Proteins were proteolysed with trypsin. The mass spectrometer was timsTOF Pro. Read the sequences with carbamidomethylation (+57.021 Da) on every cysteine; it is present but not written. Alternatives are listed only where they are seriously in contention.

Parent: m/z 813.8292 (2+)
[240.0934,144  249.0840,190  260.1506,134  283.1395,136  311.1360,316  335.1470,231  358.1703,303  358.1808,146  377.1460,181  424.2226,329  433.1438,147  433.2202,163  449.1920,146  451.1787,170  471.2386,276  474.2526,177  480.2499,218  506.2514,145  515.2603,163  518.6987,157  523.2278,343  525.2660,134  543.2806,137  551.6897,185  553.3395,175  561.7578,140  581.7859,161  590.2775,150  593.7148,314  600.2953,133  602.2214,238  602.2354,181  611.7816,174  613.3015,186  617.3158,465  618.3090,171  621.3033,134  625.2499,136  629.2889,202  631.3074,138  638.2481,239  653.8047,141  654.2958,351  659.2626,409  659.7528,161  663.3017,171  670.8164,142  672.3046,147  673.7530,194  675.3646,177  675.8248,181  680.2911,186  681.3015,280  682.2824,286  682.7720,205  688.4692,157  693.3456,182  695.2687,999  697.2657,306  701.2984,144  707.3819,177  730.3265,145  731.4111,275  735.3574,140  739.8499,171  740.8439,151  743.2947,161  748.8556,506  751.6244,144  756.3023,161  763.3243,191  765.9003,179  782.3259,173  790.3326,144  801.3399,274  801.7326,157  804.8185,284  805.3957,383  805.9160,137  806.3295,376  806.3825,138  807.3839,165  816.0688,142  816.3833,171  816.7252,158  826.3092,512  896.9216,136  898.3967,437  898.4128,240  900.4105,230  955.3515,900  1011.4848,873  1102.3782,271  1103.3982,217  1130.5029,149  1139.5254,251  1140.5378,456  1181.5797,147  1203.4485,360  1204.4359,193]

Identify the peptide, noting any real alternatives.
YFLTM[Oxidation]EMGSTDCR
Estimated probability: 0.99

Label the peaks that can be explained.
335.15: y2 +CR; 638.25: y5 +STD; 695.27: y6 +G; 826.31: y7 +M; 955.35: y8 +E; 1102.38: y9 +M[Oxidation]; 551.69: y9²⁺; 1203.45: y10 +T; 602.22: y10²⁺; 311.14: b2 +YF; 424.22: b3 +L; 525.27: b4 +T; 672.30: b5 +M[Oxidation]; 801.34: b6 +E; 433.14: y3-NH3; 593.71: y10-NH3²⁺; 654.30: b5-H2O; 283.14: a2; 804.82: precursor-H2O²⁺; 377.15: internal MGST

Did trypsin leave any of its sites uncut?
Missed cleavages: none.

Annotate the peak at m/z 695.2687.
What appears at m/z 695.2687 is y6, namely the last 6 residues (GSTDCR), charge 1+.

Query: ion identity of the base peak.
Identity of m/z 695.2687: y6 - the last 6 residues (GSTDCR), charge 1+.

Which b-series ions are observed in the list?
b2, b3, b4, b5 and b6.